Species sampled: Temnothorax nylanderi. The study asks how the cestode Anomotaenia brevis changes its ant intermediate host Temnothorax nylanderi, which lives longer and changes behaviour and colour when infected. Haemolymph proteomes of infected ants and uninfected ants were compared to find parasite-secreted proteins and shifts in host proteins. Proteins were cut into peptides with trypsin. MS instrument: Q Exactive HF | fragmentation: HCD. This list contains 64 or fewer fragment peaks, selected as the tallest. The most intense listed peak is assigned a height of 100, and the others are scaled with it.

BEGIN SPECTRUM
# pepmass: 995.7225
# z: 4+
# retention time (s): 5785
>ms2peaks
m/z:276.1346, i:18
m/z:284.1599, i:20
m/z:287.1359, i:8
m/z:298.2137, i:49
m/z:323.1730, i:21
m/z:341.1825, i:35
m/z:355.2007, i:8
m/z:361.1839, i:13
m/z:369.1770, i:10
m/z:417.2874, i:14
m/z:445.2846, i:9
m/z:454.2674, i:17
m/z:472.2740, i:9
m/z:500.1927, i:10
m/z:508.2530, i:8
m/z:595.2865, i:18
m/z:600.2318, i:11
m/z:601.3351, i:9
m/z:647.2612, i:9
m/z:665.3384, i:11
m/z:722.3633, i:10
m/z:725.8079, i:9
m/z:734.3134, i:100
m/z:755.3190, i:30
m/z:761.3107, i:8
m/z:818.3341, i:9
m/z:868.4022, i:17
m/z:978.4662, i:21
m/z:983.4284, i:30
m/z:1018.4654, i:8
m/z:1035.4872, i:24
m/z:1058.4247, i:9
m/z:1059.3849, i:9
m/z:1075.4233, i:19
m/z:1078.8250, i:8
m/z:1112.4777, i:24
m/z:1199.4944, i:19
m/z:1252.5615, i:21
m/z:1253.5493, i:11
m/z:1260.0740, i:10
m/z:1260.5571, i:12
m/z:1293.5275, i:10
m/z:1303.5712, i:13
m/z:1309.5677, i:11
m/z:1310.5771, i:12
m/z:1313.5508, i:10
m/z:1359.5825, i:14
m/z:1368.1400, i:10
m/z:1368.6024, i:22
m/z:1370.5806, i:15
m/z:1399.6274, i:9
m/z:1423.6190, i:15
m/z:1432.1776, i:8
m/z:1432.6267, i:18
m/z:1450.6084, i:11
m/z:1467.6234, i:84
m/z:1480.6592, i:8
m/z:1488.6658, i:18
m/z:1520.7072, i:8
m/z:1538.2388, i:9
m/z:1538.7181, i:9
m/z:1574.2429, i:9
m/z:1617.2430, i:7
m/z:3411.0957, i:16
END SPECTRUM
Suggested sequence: AVTSLFQSAVIQESGSTTHHEVDVFGGC[Carbamidomethyl]PTDFSFH[Carbamidomethyl]K (very low, 20%); AVTSLFQSAVIQESGSTTHH[Carbamidomethyl]EVDVFGGC[Carbamidomethyl]PTDFSFHK (very low, 10%)
What each peak is (first sequence): y5 722.3633 | y8 +PTD 1035.4872 | y10 +GC[Carbamidomethyl] 1252.5615 | y11 +G 1309.5677 | y17^2+ 1018.4654 | y22^2+ 1260.0740 | y23^2+ +S 1303.5712 | y26^2+ +IQE 1488.6658 | y29^2+ +SAV 1617.2430 | b5 472.2740 | y24-17^2+ 1359.5825 | y25-17^2+ 1423.6190 | b4-18 341.1825 | b5-18 454.2674 | b6-18 601.3351 | internal QSA 287.1359 | y11 13C 1310.5771